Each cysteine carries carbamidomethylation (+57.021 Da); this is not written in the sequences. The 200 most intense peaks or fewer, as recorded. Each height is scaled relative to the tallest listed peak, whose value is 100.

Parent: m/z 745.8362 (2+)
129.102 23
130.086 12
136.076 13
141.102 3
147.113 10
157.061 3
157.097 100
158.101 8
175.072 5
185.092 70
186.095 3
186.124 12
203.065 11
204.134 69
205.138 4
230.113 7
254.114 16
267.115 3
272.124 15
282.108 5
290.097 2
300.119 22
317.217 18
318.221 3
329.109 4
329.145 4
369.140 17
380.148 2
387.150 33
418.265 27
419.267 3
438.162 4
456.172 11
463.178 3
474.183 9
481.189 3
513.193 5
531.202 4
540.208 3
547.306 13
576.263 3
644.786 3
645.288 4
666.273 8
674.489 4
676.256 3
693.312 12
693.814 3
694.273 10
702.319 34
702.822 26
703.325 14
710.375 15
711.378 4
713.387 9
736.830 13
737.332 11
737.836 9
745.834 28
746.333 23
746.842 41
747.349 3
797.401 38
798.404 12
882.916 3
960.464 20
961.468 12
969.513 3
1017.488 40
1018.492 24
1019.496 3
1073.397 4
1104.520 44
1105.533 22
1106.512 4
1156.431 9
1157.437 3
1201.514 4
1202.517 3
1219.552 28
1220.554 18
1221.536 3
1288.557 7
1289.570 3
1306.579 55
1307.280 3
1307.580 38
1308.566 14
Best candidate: SPSDSGYSYETIGK (very strong, 99%)
Monoisotopic mass: 1489.6573 Da
Explained intensity: 90%
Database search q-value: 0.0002
From protein: Microtubule-associated protein 1B (MAP1B, P46821)
Protein's organism: Homo sapiens
Neutral mass: 1489.658 Da
Residues whose order the peaks leave open: none
Peak labels: 157.097: a_2, 185.092: b_2, 204.134: y_2, 1306.579: y_12, 1104.520: y_10, 1017.488: y_9, 797.401: y_7, 1307.580: y_12 13C, 702.319: y_13^2, 387.150: b_4, 1219.552: y_11, 745.834: precursor^2, 418.265: y_4, 702.822: y_13^2 13C, 1018.492: y_9 13C, 746.333: precursor^2 13C, 129.102: y_1-18, 1105.533: y_10 13C, 300.119: internal PSD, 960.464: y_8, 1220.554: y_11 13C, 317.217: y_3, 369.140: b_4-18, 254.114: b_3-18, 272.124: b_3, 710.375: y_6, 703.325: y_13^2 13C2, 136.076: imm Y, 547.306: y_5, 736.830: precursor-18^2, 798.404: y_7 13C, 130.086: y_1-17, 961.468: y_8 13C, 693.312: y_13-18^2, 186.124: y_2-18, 203.065: internal SD, 737.332: precursor-18^2 13C, 456.172: b_5-18, 147.113: y_1, 694.273: b_7, 474.183: b_5, 737.836: precursor-18^2 13C2, 1156.431: b_11-18, 666.273: a_7, 158.101: a_2 13C, 1288.557: y_12-18, 282.108: internal PSD-18, 513.193: b_6-18, 175.072: internal SD-28, 711.378: y_6 13C, 205.138: y_2 13C, 1073.397: b_10, 645.288: y_12-17^2, 531.202: b_6, 1019.496: y_9 13C2, 1157.437: b_11-18 13C, 186.095: b_2 13C, 644.786: y_12-18^2, 1289.570: y_12-18 13C, 676.256: b_7-18, 693.814: y_13-18^2 13C, 481.189: internal SYET, 419.267: y_4 13C, 318.221: y_3 13C, 290.097: internal SDS

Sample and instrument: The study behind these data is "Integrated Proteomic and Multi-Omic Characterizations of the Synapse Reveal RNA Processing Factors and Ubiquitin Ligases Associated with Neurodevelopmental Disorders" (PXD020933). Species listed for the study: Homo sapiens and Mus musculus. Digest: trypsin. Measured on Q Exactive (HCD).